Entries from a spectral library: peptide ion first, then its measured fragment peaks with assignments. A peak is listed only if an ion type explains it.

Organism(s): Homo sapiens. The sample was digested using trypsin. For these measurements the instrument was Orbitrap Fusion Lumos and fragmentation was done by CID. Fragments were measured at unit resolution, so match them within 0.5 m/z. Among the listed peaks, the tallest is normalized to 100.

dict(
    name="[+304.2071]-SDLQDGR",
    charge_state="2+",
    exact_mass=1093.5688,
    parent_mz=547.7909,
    msms=[(215.03, 3, "y2-17"), (232.16, 56, "y2"), (329.99, 2, "y3-17"), (347.10, 2, "y3"), (507.20, 46, "b2"), (538.83, 17, "prec-18^2"), (588.25, 52, "y5"), (589.19, 4, "y5 isotope"), (748.36, 8, "b4"), (863.35, 100, "b5")]
)
Confidence: 99%

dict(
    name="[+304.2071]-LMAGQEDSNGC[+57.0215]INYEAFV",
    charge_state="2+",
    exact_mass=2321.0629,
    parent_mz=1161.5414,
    msms=[(418.15, 24, "b1"), (549.17, 20, "b2"), (620.28, 17, "b3"), (628.12, 10, "y5"), (742.33, 12, "y6"), (805.32, 20, "b5"), (934.40, 29, "b6"), (1049.34, 27, "b7"), (1136.41, 31, "b8"), (1137.27, 14, "b8 isotope"), (1250.57, 30, "b9"), (1273.52, 16, "y11"), (1467.60, 35, "b11"), (1580.78, 100, "b12"), (1677.68, 14, "b13-17"), (1694.63, 41, "b13"), (1756.69, 15, "y16-17"), (1773.63, 10, "y16"), (1857.85, 31, "b14"), (1904.68, 10, "y17")]
)
Confidence: 99%

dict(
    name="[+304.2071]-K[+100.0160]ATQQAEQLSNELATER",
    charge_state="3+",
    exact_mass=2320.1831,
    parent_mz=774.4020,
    msms=[(405.12, 46, "y3"), (476.12, 46, "y4"), (481.29, 11, "b5^2"), (516.90, 40, "y9^2 or b6^2"), (533.17, 39, "b1"), (581.41, 14, "b7^2"), (589.11, 37, "y5"), (645.13, 24, "y11^2 or b8^2"), (701.81, 100, "b9^2"), (718.35, 14, "y6"), (745.17, 24, "b10^2 or y13^2"), (832.28, 31, "y7"), (867.00, 93, "b12^2"), (919.36, 40, "y8"), (920.22, 14, "y8 isotope"), (923.38, 42, "b13^2"), (959.06, 68, "b14^2"), (961.47, 15, "b5"), (1000.55, 14, "b15-18^2"), (1009.34, 17, "b15^2"), (1032.43, 20, "y9 or b6"), (1064.93, 15, "b16-18^2"), (1161.47, 14, "b7")]
)
Confidence: 90%

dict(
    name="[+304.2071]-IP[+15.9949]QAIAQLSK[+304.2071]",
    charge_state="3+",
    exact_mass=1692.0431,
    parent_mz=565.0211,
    msms=[(365.80, 9, "b4^2"), (418.18, 15, "b1"), (422.19, 45, "b5^2"), (451.23, 63, "y1"), (452.25, 10, "y1 isotope"), (457.77, 58, "b6^2"), (521.85, 22, "b7^2"), (531.22, 3, "b2"), (538.26, 85, "y2"), (539.24, 5, "y2 isotope"), (578.30, 100, "b8^2"), (621.87, 84, "b9^2"), (651.33, 17, "y3"), (730.32, 6, "b4"), (843.41, 8, "b5"), (914.52, 8, "b6")]
)
Confidence: 85%

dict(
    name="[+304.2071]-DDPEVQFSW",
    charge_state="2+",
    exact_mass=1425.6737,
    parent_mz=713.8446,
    msms=[(292.14, 40, "y2"), (439.12, 38, "y3"), (535.16, 9, "b2"), (567.12, 73, "y4"), (666.18, 16, "y5"), (704.75, 77, "prec-18^2"), (761.39, 23, "b4"), (860.27, 100, "b5"), (861.39, 5, "b5 isotope"), (892.33, 8, "y7"), (988.48, 100, "b6"), (1135.47, 93, "b7"), (1222.58, 17, "b8")]
)
Confidence: 99%

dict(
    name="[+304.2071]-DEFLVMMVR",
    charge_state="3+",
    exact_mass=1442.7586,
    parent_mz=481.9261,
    msms=[(268.81, 6, "y4^2"), (274.13, 8, "y2"), (318.42, 26, "y5^2"), (374.90, 9, "y6^2"), (405.41, 70, "b4^2"), (454.92, 100, "b5^2"), (520.46, 26, "b6^2"), (536.11, 45, "y4"), (537.15, 18, "y4 isotope"), (549.17, 3, "b2"), (550.07, 1, "b2 isotope"), (585.67, 6, "b7^2"), (635.22, 28, "y5"), (636.26, 13, "y5 isotope"), (696.27, 21, "b3"), (697.29, 8, "b3 isotope"), (748.26, 2, "y6"), (809.38, 21, "b4"), (810.32, 10, "b4 isotope"), (908.42, 5, "b5"), (909.44, 3, "b5 isotope")]
)
Confidence: 99%